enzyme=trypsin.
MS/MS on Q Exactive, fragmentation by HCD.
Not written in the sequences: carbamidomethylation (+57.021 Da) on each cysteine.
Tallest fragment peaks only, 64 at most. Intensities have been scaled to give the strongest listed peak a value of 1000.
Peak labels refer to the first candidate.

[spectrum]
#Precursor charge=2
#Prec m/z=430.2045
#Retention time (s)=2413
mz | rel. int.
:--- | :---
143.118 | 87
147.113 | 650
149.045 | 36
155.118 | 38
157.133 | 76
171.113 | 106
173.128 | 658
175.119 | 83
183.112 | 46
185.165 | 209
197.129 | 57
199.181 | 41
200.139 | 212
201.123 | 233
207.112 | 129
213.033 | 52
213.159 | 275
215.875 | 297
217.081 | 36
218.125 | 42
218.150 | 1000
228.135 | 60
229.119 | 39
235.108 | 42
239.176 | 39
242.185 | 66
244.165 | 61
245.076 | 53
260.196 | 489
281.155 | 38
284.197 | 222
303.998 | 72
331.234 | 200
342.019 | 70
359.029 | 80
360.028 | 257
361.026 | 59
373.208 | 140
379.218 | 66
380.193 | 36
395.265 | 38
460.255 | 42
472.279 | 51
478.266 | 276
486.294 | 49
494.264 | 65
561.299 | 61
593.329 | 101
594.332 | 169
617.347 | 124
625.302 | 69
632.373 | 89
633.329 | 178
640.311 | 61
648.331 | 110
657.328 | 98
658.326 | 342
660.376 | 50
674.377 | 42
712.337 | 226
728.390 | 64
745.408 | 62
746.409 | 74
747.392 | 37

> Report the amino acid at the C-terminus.
Lysine, symbol K.

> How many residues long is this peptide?
7 residues long.

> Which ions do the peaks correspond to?
y1 +K (147.113); y4 +PSF (478.266); y5 +M(ox) (625.302); y6 +S (712.337); b2 +FS (235.108); y4-H2O (460.255); y5-CH4SO (561.299); y6-CH4SO (648.331); a2 (207.112)

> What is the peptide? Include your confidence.
FSM(ox)PSFK
P(correct): 98%
Could also be: none close
Probable co-eluting peptide: GGIM(ox)LPEK, 2+, precursor 430.73. Ions: b3 (228.135); y3 (373.208); y4 (486.294); y5 (633.329); y6 (746.409)